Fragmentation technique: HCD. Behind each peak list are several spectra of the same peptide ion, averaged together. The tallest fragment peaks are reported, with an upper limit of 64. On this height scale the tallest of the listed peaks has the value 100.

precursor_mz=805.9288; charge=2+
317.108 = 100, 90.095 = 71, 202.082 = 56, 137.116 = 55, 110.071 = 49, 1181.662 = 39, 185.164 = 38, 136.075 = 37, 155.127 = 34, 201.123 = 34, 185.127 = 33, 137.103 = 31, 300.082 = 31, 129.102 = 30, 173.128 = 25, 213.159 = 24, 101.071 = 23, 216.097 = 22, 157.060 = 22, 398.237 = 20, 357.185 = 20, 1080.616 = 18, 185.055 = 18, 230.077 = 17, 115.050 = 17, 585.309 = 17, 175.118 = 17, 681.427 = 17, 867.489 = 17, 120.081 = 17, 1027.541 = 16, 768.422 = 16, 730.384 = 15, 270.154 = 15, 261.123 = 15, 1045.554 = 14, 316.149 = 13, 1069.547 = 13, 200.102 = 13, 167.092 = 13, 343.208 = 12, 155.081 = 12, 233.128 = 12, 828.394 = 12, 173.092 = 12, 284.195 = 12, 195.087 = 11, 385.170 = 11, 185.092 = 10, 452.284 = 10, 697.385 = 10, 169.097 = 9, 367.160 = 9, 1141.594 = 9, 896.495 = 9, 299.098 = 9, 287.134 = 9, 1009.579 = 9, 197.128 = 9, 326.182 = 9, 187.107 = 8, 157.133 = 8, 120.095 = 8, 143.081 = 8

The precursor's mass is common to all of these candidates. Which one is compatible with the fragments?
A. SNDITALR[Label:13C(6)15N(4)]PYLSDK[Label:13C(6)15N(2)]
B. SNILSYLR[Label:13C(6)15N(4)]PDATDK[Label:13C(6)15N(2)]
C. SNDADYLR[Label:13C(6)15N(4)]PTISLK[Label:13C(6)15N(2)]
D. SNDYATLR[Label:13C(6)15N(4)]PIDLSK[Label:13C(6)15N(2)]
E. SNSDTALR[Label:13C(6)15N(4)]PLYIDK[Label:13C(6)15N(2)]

Chosen: A (SNDITALR[Label:13C(6)15N(4)]PYLSDK[Label:13C(6)15N(2)]).

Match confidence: very strong
Ion assignments: 155.127 is y1, 270.154 is y2, 357.185 is y3, 730.384 is y6, 896.495 is y7, 1009.579 is y8, 1080.616 is y9, 1181.662 is y10, 202.082 is b2, 317.108 is b3, 1141.594 is b10, 137.116 is y1-H2O, 185.055 is b2-NH3, 299.098 is b3-H2O, 300.082 is b3-NH3, 316.149 is internal-LSD, 452.284 is internal-TALR[Label:13C(6)15N(4)], 136.075 is Y immonium